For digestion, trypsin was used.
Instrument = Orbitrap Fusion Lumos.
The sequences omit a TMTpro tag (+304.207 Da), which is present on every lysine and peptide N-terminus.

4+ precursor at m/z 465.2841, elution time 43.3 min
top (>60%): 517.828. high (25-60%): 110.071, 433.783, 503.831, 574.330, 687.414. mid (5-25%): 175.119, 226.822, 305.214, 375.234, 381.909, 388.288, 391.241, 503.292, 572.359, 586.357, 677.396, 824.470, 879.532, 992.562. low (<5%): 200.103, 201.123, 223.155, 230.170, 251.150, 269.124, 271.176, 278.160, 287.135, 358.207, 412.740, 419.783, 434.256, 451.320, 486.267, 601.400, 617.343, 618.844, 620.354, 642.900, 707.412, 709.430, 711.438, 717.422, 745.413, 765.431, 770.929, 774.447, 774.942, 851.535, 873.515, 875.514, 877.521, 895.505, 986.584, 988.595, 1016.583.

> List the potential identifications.
EKPAHLAQSIR
Assignment confidence: confident, 99%
Also possible: none

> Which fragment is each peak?
110.07 is immonium H, 175.12 is y1, 200.10 is int. AQ, 201.12 is int. SI, 223.16 is int. HL-28, 251.15 is int. HL, 269.12 is int. AQS-18, 271.18 is y2-17, 287.14 is int. AQS, 305.21 is intact tag, 358.21 is y3-17, 375.23 is y3, 391.24 is b5^3, 412.74 is y7^2, 433.78 is b2^2, 434.26 is b1, 486.27 is y4-17, 503.29 is y4, 517.83 is b4^2, 574.33 is y5, 586.36 is b5^2, 601.40 is int. KPA, 642.90 is b6^2, 687.41 is y6, 824.47 is y7, 895.51 is y8, 992.56 is y9